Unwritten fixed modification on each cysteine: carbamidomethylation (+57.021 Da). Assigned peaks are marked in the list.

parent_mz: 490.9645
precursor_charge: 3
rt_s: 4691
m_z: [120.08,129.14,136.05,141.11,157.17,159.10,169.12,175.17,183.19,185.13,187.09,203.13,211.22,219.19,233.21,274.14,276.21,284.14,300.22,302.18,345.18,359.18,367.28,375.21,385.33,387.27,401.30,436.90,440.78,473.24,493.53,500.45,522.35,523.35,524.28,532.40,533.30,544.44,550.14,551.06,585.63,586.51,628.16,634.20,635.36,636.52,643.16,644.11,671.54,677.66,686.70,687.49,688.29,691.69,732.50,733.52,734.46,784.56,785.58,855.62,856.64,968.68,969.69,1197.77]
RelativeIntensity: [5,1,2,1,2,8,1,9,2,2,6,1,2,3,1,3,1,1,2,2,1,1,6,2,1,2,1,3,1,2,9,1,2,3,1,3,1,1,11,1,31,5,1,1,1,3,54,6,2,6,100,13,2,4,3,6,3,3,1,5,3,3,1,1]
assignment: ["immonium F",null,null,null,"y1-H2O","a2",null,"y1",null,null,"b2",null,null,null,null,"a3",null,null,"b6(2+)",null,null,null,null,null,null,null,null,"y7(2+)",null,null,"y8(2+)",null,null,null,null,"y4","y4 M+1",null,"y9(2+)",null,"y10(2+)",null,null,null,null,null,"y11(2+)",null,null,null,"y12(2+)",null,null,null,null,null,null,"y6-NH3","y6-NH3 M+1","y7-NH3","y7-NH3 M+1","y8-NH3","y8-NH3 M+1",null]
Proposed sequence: VSDALLAIRPFIR
Match confidence: very strong
Other possibilities: -
Precursor mass error: -0.1 ppm
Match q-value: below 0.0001
Source protein: Transmembrane protein (TGME49_305270, S8GG18)
Protein's organism: Toxoplasma gondii

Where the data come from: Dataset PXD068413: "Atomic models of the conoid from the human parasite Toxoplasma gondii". The sample originates from Toxoplasma gondii. The proteins were cleaved with trypsin. Tandem mass spectra were obtained on Orbitrap Eclipse. Fragment masses are of low resolution, good to about 0.5 m/z.